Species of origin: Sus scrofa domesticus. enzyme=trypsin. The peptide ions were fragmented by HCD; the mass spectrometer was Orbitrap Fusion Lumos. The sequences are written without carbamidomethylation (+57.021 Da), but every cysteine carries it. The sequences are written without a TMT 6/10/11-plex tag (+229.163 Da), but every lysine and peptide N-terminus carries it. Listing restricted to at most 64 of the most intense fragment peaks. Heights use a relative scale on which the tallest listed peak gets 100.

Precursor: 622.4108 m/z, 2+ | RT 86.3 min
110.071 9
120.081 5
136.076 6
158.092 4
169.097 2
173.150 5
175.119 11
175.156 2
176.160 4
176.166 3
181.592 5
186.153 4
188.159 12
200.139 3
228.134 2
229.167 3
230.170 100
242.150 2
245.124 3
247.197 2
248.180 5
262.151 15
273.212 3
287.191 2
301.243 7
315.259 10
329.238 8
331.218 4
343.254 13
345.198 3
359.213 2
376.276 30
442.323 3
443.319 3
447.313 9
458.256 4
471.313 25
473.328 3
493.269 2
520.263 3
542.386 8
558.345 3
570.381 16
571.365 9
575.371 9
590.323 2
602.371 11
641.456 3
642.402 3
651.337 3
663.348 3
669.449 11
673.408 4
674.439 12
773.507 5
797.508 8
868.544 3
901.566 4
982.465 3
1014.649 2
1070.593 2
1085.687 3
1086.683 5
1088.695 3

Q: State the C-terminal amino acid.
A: The residue is lysine (K).

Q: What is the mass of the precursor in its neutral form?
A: With 1.00728 as the proton mass, (m/z − 1.00728) × 2 = 1242.807 Da.

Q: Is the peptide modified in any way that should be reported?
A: No, none.

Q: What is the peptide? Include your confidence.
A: LQVVQAK (confidence 0.99)

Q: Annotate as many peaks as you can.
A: 230.170 intact tag, 376.276 y1, 471.313 b2, 570.381 b3, 343.254 b1, 674.439 y4, 669.449 b4, 315.259 a1, 447.313 y2, 575.371 y3, 542.386 a3, 797.508 b5, 773.507 y5, 901.566 y6, 868.544 b6, 558.345 y3-NH3, 443.319 a2, 641.456 a4

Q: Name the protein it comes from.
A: KAT8 regulatory NSL complex subunit 1 (KANSL1, A0A8D1WBD1), residues 305 to 311.

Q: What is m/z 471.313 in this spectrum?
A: The m/z 471.313 peak is b2, meaning the first 2 residues (LQ), charge 1+.